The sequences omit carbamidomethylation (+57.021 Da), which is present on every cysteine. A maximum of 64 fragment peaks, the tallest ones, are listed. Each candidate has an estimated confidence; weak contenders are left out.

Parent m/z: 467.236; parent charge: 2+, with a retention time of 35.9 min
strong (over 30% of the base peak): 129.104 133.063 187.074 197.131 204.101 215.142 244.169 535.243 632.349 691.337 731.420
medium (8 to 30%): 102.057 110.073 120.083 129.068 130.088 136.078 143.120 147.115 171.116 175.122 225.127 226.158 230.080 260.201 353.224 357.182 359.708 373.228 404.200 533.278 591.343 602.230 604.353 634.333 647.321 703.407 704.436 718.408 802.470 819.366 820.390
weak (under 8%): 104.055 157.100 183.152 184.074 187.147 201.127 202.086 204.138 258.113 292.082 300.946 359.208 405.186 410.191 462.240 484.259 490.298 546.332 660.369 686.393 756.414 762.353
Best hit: EIGVMCPK
Conf.: firm
Share of listed intensity explained: 35%
Backbone bonds with an ion: 5 of 7
Protein match: DNA topoisomerase 1 (topA, A0A1D2KVS2)
Location: 614-621
Taxon: Brochothrix thermosphacta
Residues the ladder does not order: E1-I2, G3-V4
Marked peaks: {"a1": 102.057, "immonium M": 104.055, "y1-H2O": 129.104, "y1-NH3": 130.088, "y1": 147.115, "a2": 215.142, "b2-H2O": 225.127, "y2-H2O": 226.158, "y2": 244.169, "y3": 404.200, "y4": 535.243, "y6": 691.337}

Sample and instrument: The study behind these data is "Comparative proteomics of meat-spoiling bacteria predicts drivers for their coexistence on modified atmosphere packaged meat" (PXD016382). Sample conditions: material: bacterial cells; medium: meat simulation medium; time: exponential growth phase. Cleaved with trypsin. Mass spectrometer Q Exactive HF-X, fragmentation HCD.